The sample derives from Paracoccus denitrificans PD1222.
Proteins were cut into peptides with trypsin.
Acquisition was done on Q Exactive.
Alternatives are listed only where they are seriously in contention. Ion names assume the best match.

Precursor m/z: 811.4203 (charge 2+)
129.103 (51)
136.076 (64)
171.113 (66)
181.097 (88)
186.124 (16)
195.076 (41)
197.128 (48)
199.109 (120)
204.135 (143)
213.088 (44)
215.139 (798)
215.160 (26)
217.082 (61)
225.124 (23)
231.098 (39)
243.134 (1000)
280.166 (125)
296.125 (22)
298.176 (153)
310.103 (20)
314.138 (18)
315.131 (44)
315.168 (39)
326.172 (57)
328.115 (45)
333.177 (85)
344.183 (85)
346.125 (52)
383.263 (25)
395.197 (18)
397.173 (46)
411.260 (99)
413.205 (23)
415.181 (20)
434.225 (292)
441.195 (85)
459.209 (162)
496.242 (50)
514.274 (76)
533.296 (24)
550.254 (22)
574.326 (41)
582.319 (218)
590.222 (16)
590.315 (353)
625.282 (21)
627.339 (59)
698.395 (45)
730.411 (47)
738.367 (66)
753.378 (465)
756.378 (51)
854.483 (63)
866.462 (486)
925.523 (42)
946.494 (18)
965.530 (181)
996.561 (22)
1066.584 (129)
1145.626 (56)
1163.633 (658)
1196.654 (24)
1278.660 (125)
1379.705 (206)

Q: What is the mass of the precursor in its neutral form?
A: 1620.826 Da. Working: subtract the proton mass 1.00728 from the m/z, then multiply by 2.

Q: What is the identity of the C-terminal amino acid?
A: Lysine, K.

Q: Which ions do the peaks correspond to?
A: 129.103 (y1-H2O), 136.076 (imm Y), 171.113 (int. PT-CO), 181.097 (int. PT-H2O), 186.124 (y2-H2O), 199.109 (int. PT), 204.135 (y2), 213.088 (int. DP), 215.139 (a2), 217.082 (int. TD), 225.124 (b2-H2O), 231.098 (int. ET), 243.134 (b2), 280.166 (int. PTV-H2O), 298.176 (int. PTV), 315.168 (y3-H2O), 326.172 (b3-H2O), 328.115 (int. ETD-H2O), 333.177 (y3), 344.183 (b3), 346.125 (int. ETD), 411.260 (int. PTVI), 413.205 (int. DPTV), 415.181 (int. TDPT), 434.225 (y4), 441.195 (b4-H2O), 459.209 (b4), 533.296 (y5), 574.326 (int. PTVIY), 582.319 (y11^2), 590.315 (y6), 738.367 (b7-H2O), 753.378 (y7), 756.378 (b7), 866.462 (y8), 965.530 (y9), 1066.584 (y10), 1145.626 (y11-H2O), 1163.633 (y11), 1278.660 (y12), 1379.705 (y13)

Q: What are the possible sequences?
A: LETDPTVIYGVTEGK
P(correct): 0.99

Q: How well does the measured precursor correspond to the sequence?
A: Calc. m/z 811.4196, error +0.8 ppm.

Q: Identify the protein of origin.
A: Endolytic murein transglycosylase (mltG, A1B643), residues 284 to 298.